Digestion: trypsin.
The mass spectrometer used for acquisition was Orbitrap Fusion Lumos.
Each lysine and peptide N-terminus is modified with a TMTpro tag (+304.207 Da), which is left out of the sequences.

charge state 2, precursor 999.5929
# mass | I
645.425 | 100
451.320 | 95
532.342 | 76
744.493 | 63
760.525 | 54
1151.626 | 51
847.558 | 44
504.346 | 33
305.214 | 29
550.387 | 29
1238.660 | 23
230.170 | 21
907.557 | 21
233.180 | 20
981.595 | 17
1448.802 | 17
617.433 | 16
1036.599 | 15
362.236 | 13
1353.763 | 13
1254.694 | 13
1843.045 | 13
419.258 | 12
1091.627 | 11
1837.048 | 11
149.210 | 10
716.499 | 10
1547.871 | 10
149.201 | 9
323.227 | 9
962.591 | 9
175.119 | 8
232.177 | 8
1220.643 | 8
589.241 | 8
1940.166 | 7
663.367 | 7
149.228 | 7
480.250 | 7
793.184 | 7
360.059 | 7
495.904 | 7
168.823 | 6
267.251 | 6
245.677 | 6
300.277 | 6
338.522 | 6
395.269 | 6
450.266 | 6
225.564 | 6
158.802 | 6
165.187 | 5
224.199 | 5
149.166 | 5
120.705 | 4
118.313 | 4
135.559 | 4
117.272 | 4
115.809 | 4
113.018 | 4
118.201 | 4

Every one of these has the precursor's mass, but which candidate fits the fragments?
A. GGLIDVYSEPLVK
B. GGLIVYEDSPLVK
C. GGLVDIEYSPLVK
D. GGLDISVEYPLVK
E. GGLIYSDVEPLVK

The answer is B, GGLIVYEDSPLVK. Number of matched b and y ions: 11 for A, 19 for B, 11 for C, 9 for D and 11 for E.

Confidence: confident
Peak identities: 305.214 (cleaved tag), 362.236 (b1), 419.258 (b2), 451.320 (y1), 504.346 (a3), 532.342 (b3), 550.387 (y2), 617.433 (a4), 645.425 (b4), 716.499 (a5), 744.493 (b5), 760.525 (y4), 847.558 (y5), 907.557 (b6), 962.591 (y6), 1036.599 (b7), 1091.627 (y7), 1151.626 (b8), 1220.643 (b9-H2O), 1238.660 (b9), 1254.694 (y8), 1353.763 (y9), 1448.802 (b11), 1547.871 (b12)